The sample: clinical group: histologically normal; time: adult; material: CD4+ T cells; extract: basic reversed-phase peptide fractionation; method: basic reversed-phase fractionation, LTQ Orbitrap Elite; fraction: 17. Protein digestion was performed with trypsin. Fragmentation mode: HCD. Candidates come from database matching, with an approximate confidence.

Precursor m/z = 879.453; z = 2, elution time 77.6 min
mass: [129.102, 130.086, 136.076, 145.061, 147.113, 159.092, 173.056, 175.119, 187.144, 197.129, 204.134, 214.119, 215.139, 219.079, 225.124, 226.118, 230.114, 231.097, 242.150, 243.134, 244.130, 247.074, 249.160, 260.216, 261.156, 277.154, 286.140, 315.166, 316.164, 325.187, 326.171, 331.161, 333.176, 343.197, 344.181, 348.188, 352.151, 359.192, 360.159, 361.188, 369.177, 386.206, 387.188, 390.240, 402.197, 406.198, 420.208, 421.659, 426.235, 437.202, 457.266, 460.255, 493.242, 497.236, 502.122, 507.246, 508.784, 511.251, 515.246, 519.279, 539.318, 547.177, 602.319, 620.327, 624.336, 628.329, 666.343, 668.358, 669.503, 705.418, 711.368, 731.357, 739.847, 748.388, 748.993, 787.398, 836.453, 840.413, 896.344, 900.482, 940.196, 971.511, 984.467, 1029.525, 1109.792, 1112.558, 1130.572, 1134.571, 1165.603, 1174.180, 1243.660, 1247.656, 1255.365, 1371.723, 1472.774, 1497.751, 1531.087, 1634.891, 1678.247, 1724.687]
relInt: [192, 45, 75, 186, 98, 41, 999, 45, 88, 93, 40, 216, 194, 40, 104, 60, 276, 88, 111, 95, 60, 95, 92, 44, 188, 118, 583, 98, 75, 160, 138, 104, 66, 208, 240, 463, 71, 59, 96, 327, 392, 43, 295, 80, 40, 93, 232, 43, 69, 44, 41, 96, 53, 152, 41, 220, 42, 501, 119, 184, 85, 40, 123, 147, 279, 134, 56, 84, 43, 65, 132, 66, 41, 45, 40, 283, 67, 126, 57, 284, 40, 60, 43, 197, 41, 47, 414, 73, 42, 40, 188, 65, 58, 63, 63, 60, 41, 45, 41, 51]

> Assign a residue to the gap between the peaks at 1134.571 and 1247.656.
For a gap of 113.085, the match is leucine or isoleucine (L/I), with residue mass 113.084.

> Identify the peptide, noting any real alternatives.
[Carbamyl]-ELTQLTELYLYSNK [0.99]

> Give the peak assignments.
173.056 is b1, 286.140 is b2, 511.251 is y4, 348.188 is y3, 1130.572 is y9, 369.177 is b3-H2O, 387.188 is b3, 900.482 is y7, 787.398 is y6, 624.336 is y5, 230.114 is internal TQ, 344.181 is internal LTE, 507.246 is internal TELY, 343.197 is internal LTQ, 1029.525 is y8, 215.139 is internal LT, 129.102 is y1-H2O, 261.156 is y2, 1243.660 is y10, 145.061 is a1, 519.279 is internal ELYL, 325.187 is internal LTQ-H2O, 497.236 is b4-H2O, 326.171 is internal LTE-H2O, 628.329 is b5, 711.368 is b6-H2O, 840.413 is b7-H2O, 515.246 is b4, 277.154 is internal LY, 242.150 is internal QL, 331.161 is y3-NH3, 225.124 is internal EL-H2O, 147.113 is y1, 243.134 is internal EL, 197.129 is internal LT-H2O, 406.198 is internal ELY, 249.160 is internal LY-CO, 231.097 is internal TE, 187.144 is internal LT-CO, 390.240 is internal LYL, 136.076 is immonium Y, 1134.571 is b9, 1247.656 is b10, 1472.774 is y12, 1371.723 is y11, 1497.751 is b12, 244.130 is y2-NH3, 971.511 is b8, 359.192 is a3, 493.242 is y4-H2O, 1112.558 is y9-H2O, 130.086 is y1-NH3, 457.266 is internal LTEL

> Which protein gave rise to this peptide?
Leucine-rich repeat protein SHOC-2 (SHOC2, Q9UQ13), residues 121 to 134.

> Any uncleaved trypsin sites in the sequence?
None were missed.

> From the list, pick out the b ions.
b1, b2, b3, b4, b5, b8, b9, b10 and b12.

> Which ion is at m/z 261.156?
Ion: y2. m/z: 261.156. Corresponds to the last 2 residues (NK), charge 1+.